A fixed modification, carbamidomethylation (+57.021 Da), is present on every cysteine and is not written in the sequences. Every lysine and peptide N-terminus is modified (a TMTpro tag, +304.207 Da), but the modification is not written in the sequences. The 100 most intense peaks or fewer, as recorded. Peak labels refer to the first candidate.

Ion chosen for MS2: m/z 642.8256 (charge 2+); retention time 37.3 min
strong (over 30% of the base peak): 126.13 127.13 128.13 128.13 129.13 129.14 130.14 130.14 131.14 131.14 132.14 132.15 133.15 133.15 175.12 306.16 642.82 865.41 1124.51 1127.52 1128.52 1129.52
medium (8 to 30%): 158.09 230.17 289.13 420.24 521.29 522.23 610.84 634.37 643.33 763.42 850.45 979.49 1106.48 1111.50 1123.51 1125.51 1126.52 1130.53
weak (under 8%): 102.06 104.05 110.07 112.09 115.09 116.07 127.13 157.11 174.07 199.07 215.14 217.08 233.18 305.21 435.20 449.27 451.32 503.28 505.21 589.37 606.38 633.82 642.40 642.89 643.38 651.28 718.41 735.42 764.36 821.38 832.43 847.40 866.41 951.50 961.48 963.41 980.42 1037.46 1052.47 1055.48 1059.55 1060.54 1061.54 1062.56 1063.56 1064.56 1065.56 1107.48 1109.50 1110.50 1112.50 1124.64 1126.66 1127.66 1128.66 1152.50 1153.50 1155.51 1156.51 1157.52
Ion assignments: 175.12 = y_1, 306.16 = y_2, 435.20 = y_3, 522.23 = y_4, 651.28 = y_5, 764.36 = y_6, 865.41 = y_7, 420.24 = b_1, 521.29 = b_2, 634.37 = b_3, 763.42 = b_4, 850.45 = b_5, 979.49 = b_6, 157.11 = y_1-H2O, 158.09 = y_1-NH3, 289.13 = y_2-NH3, 505.21 = y_4-NH3, 847.40 = y_7-H2O, 503.28 = b_2-H2O, 832.43 = b_5-H2O, 961.48 = b_6-H2O, 606.38 = a_3, 735.42 = a_4, 951.50 = a_6, 633.82 = precursor-H2O^2+, 642.82 = precursor^2+, 199.07 = int ES-H2O, 215.14 = int TL, 217.08 = int ES, 102.06 = imm E, 104.05 = imm M, 112.09 = imm R-NH3, 305.21 = tag ion, 126.13 = tag reporter, 127.13 = tag reporter, 127.13 = tag reporter, 128.13 = tag reporter, 128.13 = tag reporter, 129.13 = tag reporter, 129.14 = tag reporter, 130.14 = tag reporter, 130.14 = tag reporter, 131.14 = tag reporter, 131.14 = tag reporter, 132.14 = tag reporter, 132.15 = tag reporter, 133.15 = tag reporter, 133.15 = tag reporter, 643.33 = precursor^2+ isotope, 866.41 = y_7 isotope
Potential peptides:
  DTLESEMR	firm
Molecular formula: C46[13C]7H90N12[15N]2O20S
Theoretical neutral mass: 1283.6352 Da
Precursor error: +1.1 ppm
Explained intensity: 76%
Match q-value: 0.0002
Protein: DnaJ homolog subfamily C member 13 (DNAJC13, O75165)

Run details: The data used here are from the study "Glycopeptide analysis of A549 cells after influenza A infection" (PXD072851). Sample conditions: organism: Homo sapiens; influenza A virus; strain: A549; material: cells; fraction: F13. Protease for the digest: trypsin. Fragmented by HCD.